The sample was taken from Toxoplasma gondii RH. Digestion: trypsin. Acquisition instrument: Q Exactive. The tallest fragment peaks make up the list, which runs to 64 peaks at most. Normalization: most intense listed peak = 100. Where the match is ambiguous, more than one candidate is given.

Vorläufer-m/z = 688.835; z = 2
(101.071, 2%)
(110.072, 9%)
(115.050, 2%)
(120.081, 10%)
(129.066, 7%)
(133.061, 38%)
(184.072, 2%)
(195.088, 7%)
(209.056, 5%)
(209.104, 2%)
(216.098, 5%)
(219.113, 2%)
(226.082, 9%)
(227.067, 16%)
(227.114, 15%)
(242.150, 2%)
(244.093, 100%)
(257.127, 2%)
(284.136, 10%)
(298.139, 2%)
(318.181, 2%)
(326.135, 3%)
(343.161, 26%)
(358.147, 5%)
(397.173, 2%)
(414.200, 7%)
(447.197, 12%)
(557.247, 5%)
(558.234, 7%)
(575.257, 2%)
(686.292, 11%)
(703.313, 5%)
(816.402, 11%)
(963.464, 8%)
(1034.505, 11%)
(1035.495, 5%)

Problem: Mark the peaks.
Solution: 101.071: immonium Q, 110.072: immonium H, 120.081: immonium F, 195.088: int GH, 209.104: y2-H2O, 216.098: a2, 219.113: int AF, 226.082: b2-H2O, 227.067: b2-NH3, 227.114: y2, 242.150: int LQ, 244.093: b2, 284.136: y3, 318.181: int VAF, 326.135: b3-NH3, 343.161: b3, 397.173: b4-NH3, 414.200: b4, 447.197: y4, 558.234: y5-NH3, 575.257: y5, 686.292: y6-NH3, 703.313: y6, 816.402: y7, 963.464: y8, 1034.505: y9

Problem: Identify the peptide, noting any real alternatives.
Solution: DQVAFLQQYGHA, probability 99%

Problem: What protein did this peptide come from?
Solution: 60s ribosomal protein L13a, putative (BN1205_085260, B9PT75), residues 275 to 286.